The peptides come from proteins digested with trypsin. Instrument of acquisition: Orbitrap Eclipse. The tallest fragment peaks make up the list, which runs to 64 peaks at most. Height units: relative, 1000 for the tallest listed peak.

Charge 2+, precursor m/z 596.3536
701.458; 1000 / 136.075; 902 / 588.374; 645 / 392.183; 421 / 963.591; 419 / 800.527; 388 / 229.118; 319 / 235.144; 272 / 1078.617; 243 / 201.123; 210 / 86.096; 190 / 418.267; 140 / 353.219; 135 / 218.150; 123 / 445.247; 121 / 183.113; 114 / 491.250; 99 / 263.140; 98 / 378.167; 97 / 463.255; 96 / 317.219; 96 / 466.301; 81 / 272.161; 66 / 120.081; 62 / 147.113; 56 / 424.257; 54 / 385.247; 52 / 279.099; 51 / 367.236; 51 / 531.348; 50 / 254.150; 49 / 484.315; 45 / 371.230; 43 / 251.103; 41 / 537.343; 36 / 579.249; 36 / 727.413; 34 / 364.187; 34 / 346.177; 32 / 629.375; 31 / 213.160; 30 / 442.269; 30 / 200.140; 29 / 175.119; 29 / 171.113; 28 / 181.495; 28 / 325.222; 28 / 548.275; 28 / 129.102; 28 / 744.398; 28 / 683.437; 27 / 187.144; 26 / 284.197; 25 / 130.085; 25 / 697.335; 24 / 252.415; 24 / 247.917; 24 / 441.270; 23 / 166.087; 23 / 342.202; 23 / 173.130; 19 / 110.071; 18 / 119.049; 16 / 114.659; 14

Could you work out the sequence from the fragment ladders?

The precursor appears at m/z 596.3536 with charge 2+; its neutral mass is 1190.693 Da.

y-ion series, C-terminus onward, starting at 19.018 (water plus a proton):
y1 147.113: +128.095 = K
y2 218.150: +71.037 = A
y3 317.219: +99.069 = V
y4 418.267: +101.048 = T
y5 531.348: +113.081 = L/I
y6 588.374: +57.026 = G
y7 701.458: +113.084 = L/I
y8 800.527: +99.069 = V
y9 963.591: +163.064 = Y
y10 1078.617: +115.026 = D
Going from the last y ion to the whole peptide (MH+): 113.08 = L/I

The b-ion series, read from the N-terminus, with a start of 1.007 (one proton):
b2 229.118: +228.111 = possibly D + L/I, or E + V, or M + P (order not shown)
b3 392.183: +163.065 = Y
b4 491.250: +99.067 = V

The peptide in the match is LDYVLGLTVAK, at 1190.691 Da by calculation. The ladders do not distinguish L from I.

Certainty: 99%
What each peak is:
ion	m/z
immonium L/I	86.096
y1-18	129.102
y1-17	130.085
immonium Y	136.075
y1	147.113
int(LG)	171.113
y2-18	200.140
a2	201.123
int(VL)	213.160
y2	218.150
b2	229.118
int(YV-28)	235.144
int(DY-28)	251.103
int(GLT-18)	254.150
int(YV)	263.140
int(GLT)	272.161
int(DY)	279.099
int(LGL)	284.197
y3	317.219
a3	364.187
int(GLTV)	371.230
int(DYV)	378.167
int(LGLT)	385.247
b3	392.183
y4	418.267
a4	463.255
b4	491.250
y5	531.348
y6	588.374
y7	701.458
y8	800.527
y9	963.591
y10	1078.617